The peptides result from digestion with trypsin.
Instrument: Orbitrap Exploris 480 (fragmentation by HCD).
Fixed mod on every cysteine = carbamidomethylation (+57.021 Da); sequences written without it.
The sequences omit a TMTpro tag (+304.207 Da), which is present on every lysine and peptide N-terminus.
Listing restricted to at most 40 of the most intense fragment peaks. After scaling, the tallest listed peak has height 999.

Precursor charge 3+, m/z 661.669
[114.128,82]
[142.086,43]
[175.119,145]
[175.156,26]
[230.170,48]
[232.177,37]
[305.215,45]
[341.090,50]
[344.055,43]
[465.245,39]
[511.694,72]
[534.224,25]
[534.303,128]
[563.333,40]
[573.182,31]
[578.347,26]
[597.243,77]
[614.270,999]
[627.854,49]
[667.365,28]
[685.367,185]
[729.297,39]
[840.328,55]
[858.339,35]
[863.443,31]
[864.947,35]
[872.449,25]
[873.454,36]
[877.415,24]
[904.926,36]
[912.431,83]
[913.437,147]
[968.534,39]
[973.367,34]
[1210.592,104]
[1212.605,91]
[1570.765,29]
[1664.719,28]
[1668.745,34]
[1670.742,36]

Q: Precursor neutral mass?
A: Mass (neutral) 1981.985 Da, computed as (m/z − 1.00728) × 3.

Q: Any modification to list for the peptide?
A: Yes. The peptide carries the following: phosphorylation on Y8.

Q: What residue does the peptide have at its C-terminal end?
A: R = arginine.

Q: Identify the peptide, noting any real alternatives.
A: CLKDEDPY[Phospho]VR - 99%

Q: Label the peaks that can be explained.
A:
175.119,y1
614.270,y4
729.297,y5
858.339,y6
973.367,y7
465.245,b1
563.333,b4 2+
627.854,b5 2+
685.367,b6 2+
597.243,y4-NH3
840.328,y6-H2O
341.090,int PY[Phospho]
305.215,tag ion

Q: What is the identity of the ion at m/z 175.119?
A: What appears at m/z 175.119 is y1, namely the last residue (R), charge 1+.